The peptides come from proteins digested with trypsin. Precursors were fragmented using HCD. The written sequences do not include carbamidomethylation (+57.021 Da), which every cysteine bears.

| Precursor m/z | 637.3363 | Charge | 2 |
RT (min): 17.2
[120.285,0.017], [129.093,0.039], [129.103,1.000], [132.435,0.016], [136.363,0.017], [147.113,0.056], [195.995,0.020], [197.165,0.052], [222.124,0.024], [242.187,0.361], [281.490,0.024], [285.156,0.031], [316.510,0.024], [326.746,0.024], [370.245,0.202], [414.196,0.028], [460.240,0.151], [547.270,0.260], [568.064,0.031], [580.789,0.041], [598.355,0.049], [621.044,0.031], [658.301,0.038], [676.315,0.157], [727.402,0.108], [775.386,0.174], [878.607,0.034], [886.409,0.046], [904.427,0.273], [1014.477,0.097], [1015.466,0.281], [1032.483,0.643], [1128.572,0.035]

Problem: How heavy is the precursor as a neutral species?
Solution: 1272.658 Da, the result of (m/z minus 1.00728) times 2.

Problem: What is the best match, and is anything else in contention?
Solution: IKQEVESPTDK 99%

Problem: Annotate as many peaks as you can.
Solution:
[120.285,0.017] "?", [129.093,0.039] "?", [129.103,1.000] "y1-18", [132.435,0.016] "?", [136.363,0.017] "?", [147.113,0.056] "y1", [195.995,0.020] "?", [197.165,0.052] "?", [222.124,0.024] "?", [242.187,0.361] "b2", [281.490,0.024] "?", [285.156,0.031] "?", [316.510,0.024] "?", [326.746,0.024] "?", [370.245,0.202] "b3", [414.196,0.028] "?", [460.240,0.151] "y4", [547.270,0.260] "y5", [568.064,0.031] "?", [580.789,0.041] "y10(2+)", [598.355,0.049] "b5", [621.044,0.031] "?", [658.301,0.038] "y6-18", [676.315,0.157] "y6", [727.402,0.108] "b6", [775.386,0.174] "y7", [878.607,0.034] "?", [886.409,0.046] "y8-18", [904.427,0.273] "y8", [1014.477,0.097] "y9-18", [1015.466,0.281] "y9-17", [1032.483,0.643] "y9", [1128.572,0.035] "?"

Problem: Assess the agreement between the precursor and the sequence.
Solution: Error in ppm: +1.5 (calculated m/z 637.3353).

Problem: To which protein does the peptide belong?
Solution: Transcriptional activator Myb (MYB, P10242), residues 526 to 536.

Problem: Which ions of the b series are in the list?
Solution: b2, b3, b5 and b6.

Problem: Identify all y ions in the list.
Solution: y1, y4, y5, y6, y7, y8, y9 and y10.